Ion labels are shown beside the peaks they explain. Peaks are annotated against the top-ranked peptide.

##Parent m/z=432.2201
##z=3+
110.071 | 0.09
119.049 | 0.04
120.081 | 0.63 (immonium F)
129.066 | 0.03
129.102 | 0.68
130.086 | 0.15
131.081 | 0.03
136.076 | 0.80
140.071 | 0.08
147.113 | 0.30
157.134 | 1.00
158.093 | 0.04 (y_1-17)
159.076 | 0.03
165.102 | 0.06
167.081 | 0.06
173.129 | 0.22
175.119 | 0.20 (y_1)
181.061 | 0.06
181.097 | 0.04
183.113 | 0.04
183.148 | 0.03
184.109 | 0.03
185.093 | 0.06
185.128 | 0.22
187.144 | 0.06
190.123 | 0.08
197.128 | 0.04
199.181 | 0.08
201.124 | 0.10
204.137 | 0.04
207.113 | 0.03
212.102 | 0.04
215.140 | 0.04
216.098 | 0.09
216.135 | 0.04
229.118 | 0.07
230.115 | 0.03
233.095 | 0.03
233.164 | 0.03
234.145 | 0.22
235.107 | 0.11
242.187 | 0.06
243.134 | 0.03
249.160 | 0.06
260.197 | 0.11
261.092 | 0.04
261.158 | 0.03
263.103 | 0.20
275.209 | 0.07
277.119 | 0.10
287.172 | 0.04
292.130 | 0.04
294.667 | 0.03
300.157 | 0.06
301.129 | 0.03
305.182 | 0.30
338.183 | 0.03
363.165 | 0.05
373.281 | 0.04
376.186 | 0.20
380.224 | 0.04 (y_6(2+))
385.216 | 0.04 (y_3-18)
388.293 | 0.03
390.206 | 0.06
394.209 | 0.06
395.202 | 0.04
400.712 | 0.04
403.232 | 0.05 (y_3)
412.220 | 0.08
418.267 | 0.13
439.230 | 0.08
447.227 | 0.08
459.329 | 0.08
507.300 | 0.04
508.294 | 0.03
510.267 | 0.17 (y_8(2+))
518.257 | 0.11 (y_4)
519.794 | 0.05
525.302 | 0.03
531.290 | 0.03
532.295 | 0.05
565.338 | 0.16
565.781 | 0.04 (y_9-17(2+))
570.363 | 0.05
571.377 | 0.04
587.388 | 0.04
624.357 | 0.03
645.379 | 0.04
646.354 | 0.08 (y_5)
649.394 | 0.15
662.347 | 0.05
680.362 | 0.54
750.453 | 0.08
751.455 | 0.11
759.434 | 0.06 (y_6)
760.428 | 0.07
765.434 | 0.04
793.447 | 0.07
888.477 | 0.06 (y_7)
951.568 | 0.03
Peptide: FQMELKDVER, probability 90%
Mods: none
Precursor error: -0.2 ppm
Cleavages seen: 7 of 9
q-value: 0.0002
Organism: Homo sapiens
Observed mass: 1293.638 Da

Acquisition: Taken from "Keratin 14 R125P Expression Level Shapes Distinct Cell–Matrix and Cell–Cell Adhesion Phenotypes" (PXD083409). Sample from Homo sapiens. The sample: material: integrin adhesion complexes from keratinocytes; time: 72 h culture; extract: DTBP-crosslinked integrin adhesion complex isolation, in-gel trypsin digestion. The digesting enzyme was trypsin. Instrument = Q Exactive HF.